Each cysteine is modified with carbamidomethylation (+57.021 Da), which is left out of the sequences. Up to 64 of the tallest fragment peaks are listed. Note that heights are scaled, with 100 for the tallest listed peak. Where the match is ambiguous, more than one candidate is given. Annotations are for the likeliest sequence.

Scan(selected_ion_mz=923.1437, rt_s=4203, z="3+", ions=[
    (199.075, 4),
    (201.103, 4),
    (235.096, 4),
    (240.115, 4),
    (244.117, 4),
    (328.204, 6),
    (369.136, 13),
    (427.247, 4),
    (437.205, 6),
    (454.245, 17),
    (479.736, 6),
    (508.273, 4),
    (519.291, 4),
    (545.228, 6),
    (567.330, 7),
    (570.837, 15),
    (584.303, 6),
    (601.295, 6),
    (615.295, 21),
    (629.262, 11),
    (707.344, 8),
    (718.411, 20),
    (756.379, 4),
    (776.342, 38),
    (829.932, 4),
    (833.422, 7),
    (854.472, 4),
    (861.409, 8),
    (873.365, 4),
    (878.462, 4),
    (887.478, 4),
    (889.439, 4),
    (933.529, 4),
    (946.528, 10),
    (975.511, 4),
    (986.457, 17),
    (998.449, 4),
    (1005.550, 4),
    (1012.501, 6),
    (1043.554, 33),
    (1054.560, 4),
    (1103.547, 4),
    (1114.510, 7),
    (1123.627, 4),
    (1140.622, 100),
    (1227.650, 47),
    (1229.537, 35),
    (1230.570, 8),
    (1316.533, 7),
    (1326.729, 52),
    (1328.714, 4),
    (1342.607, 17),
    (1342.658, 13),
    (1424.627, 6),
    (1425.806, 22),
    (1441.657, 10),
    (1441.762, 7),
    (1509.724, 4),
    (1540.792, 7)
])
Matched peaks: 369.136 is b3, 629.262 is b5, 718.411 is y6, 833.422 is y7, 873.365 is b7, 946.528 is y8, 986.457 is b8, 1043.554 is y9, 1114.510 is b9, 1140.622 is y10, 1227.650 is y11, 1229.537 is b10, 1326.729 is y12, 1342.607 is b11, 1425.806 is y13, 1540.792 is b13
Top candidate: ACHPYFPLQDIVVSPPLDSLTLER [0.99]
Chemical formula: C126H195N31O37S | Theoretical neutral mass: 2766.4051 Da | Error: +1.5 ppm | Explained intensity: 58% | Cleavages seen: 14 of 23 | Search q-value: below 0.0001 | From protein: Bile acid-CoA:amino acid N-acyltransferase (Baat, Q91X34) | Protein's organism: Mus musculus

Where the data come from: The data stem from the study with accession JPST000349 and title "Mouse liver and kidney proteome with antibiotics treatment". Species: Mus musculus. The study asks how dysbiosis (altered gut flora, for example after antibiotic treatment) changes protein levels in mouse liver and kidney, focusing on drug-metabolizing enzymes and transporters relevant to pharmacokinetics. Liver and kidney membrane fractions (crude and plasma membrane), digested and analysed on a TripleTOF 5600 in information-dependent acquisition mode. enzyme=trypsin. The instrument in this experiment was TripleTOF 5600.